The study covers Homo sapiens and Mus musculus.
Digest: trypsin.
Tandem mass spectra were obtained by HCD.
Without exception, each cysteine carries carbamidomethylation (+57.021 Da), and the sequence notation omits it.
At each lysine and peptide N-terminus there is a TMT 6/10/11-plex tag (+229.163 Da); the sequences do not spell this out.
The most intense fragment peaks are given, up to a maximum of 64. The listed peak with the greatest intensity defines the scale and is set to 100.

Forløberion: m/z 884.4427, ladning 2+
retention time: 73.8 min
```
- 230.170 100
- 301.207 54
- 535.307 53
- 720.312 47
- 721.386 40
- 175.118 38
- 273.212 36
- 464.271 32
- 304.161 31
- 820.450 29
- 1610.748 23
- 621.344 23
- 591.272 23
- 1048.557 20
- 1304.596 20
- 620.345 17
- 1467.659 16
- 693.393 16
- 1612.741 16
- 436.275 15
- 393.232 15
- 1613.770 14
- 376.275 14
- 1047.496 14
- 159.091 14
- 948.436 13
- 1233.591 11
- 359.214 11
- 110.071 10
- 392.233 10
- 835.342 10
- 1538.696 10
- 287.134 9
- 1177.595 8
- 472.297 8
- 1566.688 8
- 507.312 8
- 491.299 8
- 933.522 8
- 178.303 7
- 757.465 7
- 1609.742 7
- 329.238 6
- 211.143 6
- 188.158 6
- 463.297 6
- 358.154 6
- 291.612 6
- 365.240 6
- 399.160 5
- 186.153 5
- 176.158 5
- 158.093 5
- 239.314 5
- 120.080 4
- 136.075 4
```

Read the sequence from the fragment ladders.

Precursor neutral mass is 1766.871 Da (m/z 884.4427, charge state 2+).

With water plus a proton (19.018) as the starting point, the y ladder from the C-terminus reads:
y1 175.118: +156.100 = R
y2 304.161: +129.043 = E
y? 591.272: +287.111 = possibly T + W
y? 720.312: +129.040 = E
y? 835.342: +115.030 = D
y? 948.436: +113.094 = L/I
y? 1047.496: +99.060 = V
y? 1233.591: +186.095 = W
From the end of the y ladder to the whole peptide (MH+): 534.29 = a gap (residues unknown)

b fragments, read from the N-terminus, starting with one proton (1.007):
b1 301.207: +300.200 = A with the terminal +229.16
b2 464.271: +163.064 = Y
b3 535.307: +71.036 = A
b4 721.386: +186.079 = W
b5 820.450: +99.064 = V
b6 933.522: +113.072 = L/I
b7 1048.557: +115.035 = D
b8 1177.595: +129.038 = E

What the steps support is AYAWVLDE<287.111>ER; they leave the rest open. Leu and Ile weigh the same, so both are written L.

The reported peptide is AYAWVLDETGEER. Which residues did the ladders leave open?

287.111 Da is TGE, whose residues add up to 287.112.
The peptide's calculated mass is 1766.868 Da.

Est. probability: 0.99
Marked peaks: 175.118 = y1; 304.161 = y2; 591.272 = y5; 720.312 = y6; 835.342 = y7; 948.436 = y8; 1047.496 = y9; 1233.591 = y10; 1304.596 = y11; 1467.659 = y12; 301.207 = b1; 464.271 = b2; 535.307 = b3; 721.386 = b4; 820.450 = b5; 933.522 = b6; 1048.557 = b7; 1177.595 = b8; 158.093 = y1-NH3; 287.134 = y2-NH3; 273.212 = a1; 436.275 = a2; 507.312 = a3; 693.393 = a4; 136.075 = imm(Y); 159.091 = imm(W); 230.170 = whole tag